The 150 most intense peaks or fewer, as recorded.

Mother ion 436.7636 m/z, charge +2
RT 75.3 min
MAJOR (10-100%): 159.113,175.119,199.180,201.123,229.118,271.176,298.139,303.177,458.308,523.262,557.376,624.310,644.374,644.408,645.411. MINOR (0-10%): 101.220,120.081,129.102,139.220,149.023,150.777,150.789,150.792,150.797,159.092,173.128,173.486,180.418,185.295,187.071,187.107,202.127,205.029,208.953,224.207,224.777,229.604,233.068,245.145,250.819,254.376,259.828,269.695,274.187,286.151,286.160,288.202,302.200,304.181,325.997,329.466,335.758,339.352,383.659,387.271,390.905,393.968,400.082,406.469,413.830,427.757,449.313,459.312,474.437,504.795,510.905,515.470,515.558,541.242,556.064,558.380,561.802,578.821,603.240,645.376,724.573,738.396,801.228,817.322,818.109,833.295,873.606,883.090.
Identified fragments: a2 at 201.12, y6 at 644.41, y4 at 458.31, y6 M+1 at 645.41, b2 at 229.12, y5 at 557.38, y1 at 175.12, int SV-CO at 159.11, b3-H2O at 298.14, y2-NH3 at 271.18, y4 M+1 at 459.31, int SV at 187.11, y2 at 288.20, y5 M+1 at 558.38, a2 M+1 at 202.13, y3 at 387.27, precursor-H2O++ at 427.76
Assignment: DLSVAVLR (99%)
Mods: none
Molecular formula: C38H69N11O12
Mass error: -0.1 ppm
Explained intensity: 55%
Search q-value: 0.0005
Source protein: tRNA (guanine(26)-N(2))-dimethyltransferase (CHLRE_10g422000v5, A0A2K3D992)
Taxon: Chlamydomonas reinhardtii
Observed mass: 871.513 Da

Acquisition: The specimen is from Chlamydomonas reinhardtii. The sample: material: soluble secretome of mating gametes; extract: SDS-PAGE gel slice, tryptic digest. The peptides come from proteins digested with trypsin. Instrument = Orbitrap Fusion.